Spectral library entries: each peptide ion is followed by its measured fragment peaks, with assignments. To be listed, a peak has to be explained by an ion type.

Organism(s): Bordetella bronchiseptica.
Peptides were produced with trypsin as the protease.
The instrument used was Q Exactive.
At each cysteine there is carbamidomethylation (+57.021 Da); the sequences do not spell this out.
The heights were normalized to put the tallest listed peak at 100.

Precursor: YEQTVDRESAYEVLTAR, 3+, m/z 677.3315
```text
1179.526; 4 b10
1138.573; 2 y10
1108.479; 1 b9
1009.521; 2 y9
933.968; 5 y16 2+
925.459; 3 y16-H2O 2+ isotope
924.951; 3 y16-H2O 2+
869.439; 15 y15 2+
860.934; 8 y15-NH3 2+
860.432; 3 y15-H2O 2+
851.456; 4 y7
805.412; 10 y14 2+
754.883; 5 y13 2+
705.353; 5 y12 2+
688.399; 10 y6
647.841; 4 y11 2+
581.264; 1 b10-H2O 2+
559.356; 14 y5
460.287; 14 y4
443.261; 2 y4-NH3
347.203; 10 y3
330.176; 2 y3-NH3
293.112; 13 b2
265.118; 31 a2
258.108; 2 internal EQ
246.155; 3 y2
240.097; 2 internal EQ-H2O
229.131; 2 y2-NH3
215.138; 2 internal LT
213.160; 2 internal VL
201.122; 1 internal TV
187.144; 2 internal LT-CO
185.165; 2 internal VL-CO
175.119; 15 y1
173.128; 2 internal TV-CO
173.092; 3 internal TA
158.092; 3 y1-NH3
155.081; 3 internal TA-H2O
145.097; 4 internal TA-CO
136.076; 100 Imm-Y
112.087; 3 Imm-R-NH3
102.055; 8 Imm-E
101.071; 13 Imm-Q
```
Certainty: 0.99

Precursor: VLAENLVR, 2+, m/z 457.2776
```text
814.479; 24 y7
701.395; 100 y6
630.357; 23 y5
501.317; 21 y4
428.214; 4 internal LAEN
370.247; 3 y3-NH3
357.177; 3 internal ENL
339.166; 3 internal ENL-H2O
315.129; 18 internal AEN
274.188; 5 y2
257.161; 6 y2-NH3
213.160; 24 b2
201.087; 7 internal AE
185.165; 81 a2
185.130; 6 internal LA
175.119; 37 y1
173.092; 6 internal AE-CO
158.093; 6 y1-NH3
157.134; 11 internal LA-CO
102.055; 6 Imm-E
```
Certainty: 0.99

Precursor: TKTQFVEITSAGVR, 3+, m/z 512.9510
```text
834.440; 15 b7
832.460; 19 y8
817.419; 5 b7-NH3
705.394; 8 b6
703.409; 24 y7
606.326; 10 b5
590.326; 69 y6
589.306; 6 b5-NH3
489.278; 61 y5
402.246; 27 y4
377.182; 15 internal TQF
331.210; 24 y3
317.146; 4 internal TSAG
314.183; 10 y3-NH3
274.186; 7 y2
230.150; 9 b2
216.100; 6 internal SAG
212.140; 6 b2-H2O
175.119; 67 y1
158.093; 19 y1-NH3
157.109; 8 y1-H2O
157.097; 8 b3-H2O 2+
120.081; 100 Imm-F
112.088; 17 Imm-R-NH3
102.056; 20 Imm-E
101.072; 20 Imm-Q
```
Certainty: 0.98

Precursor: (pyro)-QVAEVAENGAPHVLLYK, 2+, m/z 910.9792
```text
1410.778; 4 y13
1311.706; 18 y12
1240.664; 12 y11
1186.544; 4 b12
1111.625; 11 y10
997.586; 10 y9
940.565; 4 y8
881.396; 7 b9
869.525; 29 y7
723.423; 5 internal PHVLLY
635.412; 6 y5
581.292; 8 b6
560.358; 10 internal PHVLL
536.344; 11 y4
510.256; 24 b5
492.245; 3 b5-H2O
482.263; 10 a5
447.271; 11 internal PHVL
423.261; 8 y3
411.187; 71 b4
383.192; 11 a4
372.151; 4 internal AENG
334.186; 9 internal PHV
310.176; 19 y2
300.155; 17 internal VAE
282.145; 45 b3
254.150; 16 a3
244.092; 3 internal EN
235.120; 18 internal PH
229.117; 5 internal EV
227.175; 3 internal LL
226.118; 5 internal GAP
216.097; 3 internal EN-CO
213.158; 3 internal VL
211.106; 5 b2
207.126; 5 internal PH-CO
201.123; 10 internal EV-CO
201.087; 100 internal AE
199.179; 3 internal LL-CO
185.165; 4 internal VL-CO
183.113; 10 a2
173.092; 6 internal AE-CO
171.113; 9 internal VA
169.097; 4 internal AP
147.113; 21 y1
143.118; 7 internal VA-CO
141.102; 4 internal AP-CO
136.076; 30 Imm-Y
130.086; 12 y1-NH3
129.102; 25 y1-H2O
110.072; 34 Imm-H
102.055; 27 Imm-E
101.071; 9 Imm-Q
```
Certainty: 0.99

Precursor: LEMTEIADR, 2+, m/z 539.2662
```text
964.442; 24 y8
946.425; 8 y8-H2O
835.398; 66 y7
817.381; 8 y7-H2O
704.360; 46 y6
603.310; 25 y5
474.268; 39 y4
362.137; 7 internal EMT
361.182; 23 y3
344.125; 9 internal EMT-H2O
290.147; 9 y2
273.120; 11 y2-NH3
243.134; 63 b2
215.139; 98 a2
175.119; 100 y1
158.092; 16 y1-NH3
129.113; 6 Imm-R
112.088; 7 Imm-R-NH3
104.053; 17 Imm-M
102.056; 20 Imm-E
```
Certainty: 0.99